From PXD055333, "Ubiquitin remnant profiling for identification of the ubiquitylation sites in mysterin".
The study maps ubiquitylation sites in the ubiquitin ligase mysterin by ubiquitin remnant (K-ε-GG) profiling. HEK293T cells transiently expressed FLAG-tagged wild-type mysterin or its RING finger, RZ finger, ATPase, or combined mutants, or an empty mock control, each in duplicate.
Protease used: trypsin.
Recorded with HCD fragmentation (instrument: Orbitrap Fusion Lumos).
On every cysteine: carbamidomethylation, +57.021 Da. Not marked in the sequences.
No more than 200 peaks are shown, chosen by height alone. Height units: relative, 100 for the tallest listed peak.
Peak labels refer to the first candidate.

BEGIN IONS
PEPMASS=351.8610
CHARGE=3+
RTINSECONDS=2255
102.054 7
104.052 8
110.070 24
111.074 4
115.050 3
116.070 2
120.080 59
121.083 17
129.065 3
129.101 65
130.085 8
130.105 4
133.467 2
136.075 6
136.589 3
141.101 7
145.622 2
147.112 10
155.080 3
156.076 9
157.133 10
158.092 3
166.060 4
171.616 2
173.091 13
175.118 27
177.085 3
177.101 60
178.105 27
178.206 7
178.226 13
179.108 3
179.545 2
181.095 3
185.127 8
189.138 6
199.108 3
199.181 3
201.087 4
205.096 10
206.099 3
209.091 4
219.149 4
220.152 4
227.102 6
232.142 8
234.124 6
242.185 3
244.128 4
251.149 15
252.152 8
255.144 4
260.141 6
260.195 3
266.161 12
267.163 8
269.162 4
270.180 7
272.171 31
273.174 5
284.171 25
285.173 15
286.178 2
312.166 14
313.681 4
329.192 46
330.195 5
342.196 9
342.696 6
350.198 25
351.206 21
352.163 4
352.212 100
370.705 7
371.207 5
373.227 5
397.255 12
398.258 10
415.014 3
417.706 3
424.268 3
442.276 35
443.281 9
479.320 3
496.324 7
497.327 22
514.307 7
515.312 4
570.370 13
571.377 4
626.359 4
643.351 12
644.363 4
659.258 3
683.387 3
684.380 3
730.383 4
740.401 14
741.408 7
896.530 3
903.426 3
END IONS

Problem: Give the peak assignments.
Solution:
272.171: y2+
175.118: y1+
740.401: y5+
643.351: y4+
157.133: a2+
185.127: b2+
741.408: y5+ isotope
514.307: y3+
370.705: y5++
102.054: imm(E)
273.174: y2+ isotope
371.207: y5++ isotope
255.144: y2-NH3+
515.312: y3+ isotope
158.092: y1-NH3+
136.589: y2++

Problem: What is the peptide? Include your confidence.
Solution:
- LAEPEK[GG]PR 99%

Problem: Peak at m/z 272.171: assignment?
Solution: m/z: 272.171 | Ion: y2+ | Description: the last 2 residues (PR), charge 1+

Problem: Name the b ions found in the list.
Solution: b2.